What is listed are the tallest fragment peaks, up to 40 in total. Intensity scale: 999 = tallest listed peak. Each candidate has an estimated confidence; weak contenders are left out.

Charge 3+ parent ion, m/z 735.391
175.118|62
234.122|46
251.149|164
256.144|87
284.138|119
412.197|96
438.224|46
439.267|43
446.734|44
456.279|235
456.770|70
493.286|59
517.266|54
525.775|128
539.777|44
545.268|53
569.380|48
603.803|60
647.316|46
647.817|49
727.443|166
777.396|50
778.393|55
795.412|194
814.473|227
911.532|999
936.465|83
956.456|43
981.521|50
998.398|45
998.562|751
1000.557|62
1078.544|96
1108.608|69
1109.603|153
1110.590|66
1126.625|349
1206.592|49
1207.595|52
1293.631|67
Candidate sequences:
- IHK[+114.0429]TSNPWQSPSGTLPALR (confident)
Modified residues: a diglycine remnant of ubiquitin on K3 | Molecular formula: C97H154N30O29 | Share of listed intensity explained: 84% | Species: Mus musculus | Order taken from the database: I1-H2, T4-N6, G13-T14, L15-L18
Annotation: 175.12 y(1), 251.15 b(2), 256.14 int PW-CO, 284.14 int PW, 412.20 int PWQ, 438.22 b(7)-NH3++, 439.27 y(4)-NH3, 446.73 b(7)++, 493.29 b(3), 539.78 b(8)++, 545.27 int K[+114.0429]TSN, 569.38 y(5), 603.80 b(9)++, 647.32 b(10)++, 647.82 b(10)++ iso1, 727.44 y(7), 777.40 b(6)-H2O, 778.39 b(6)-NH3, 795.41 b(6), 814.47 y(8), 911.53 y(9), 981.52 y(10)-NH3, 998.56 y(10), 1078.54 b(8), 1108.61 y(11)-H2O, 1109.60 y(11)-NH3, 1126.63 y(11), 1206.59 b(9), 1207.60 b(9) iso1, 1293.63 b(10)

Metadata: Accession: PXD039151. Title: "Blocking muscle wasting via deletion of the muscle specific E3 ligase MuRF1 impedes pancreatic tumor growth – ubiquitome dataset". The sample is from Mus musculus. Experimental condition: material: tibialis anterior muscle (pooled); extract: diGly (K-ε-GG) ubiquitin remnant peptide enrichment. Digestion enzyme: trypsin. Acquisition: HCD on Orbitrap Fusion Lumos.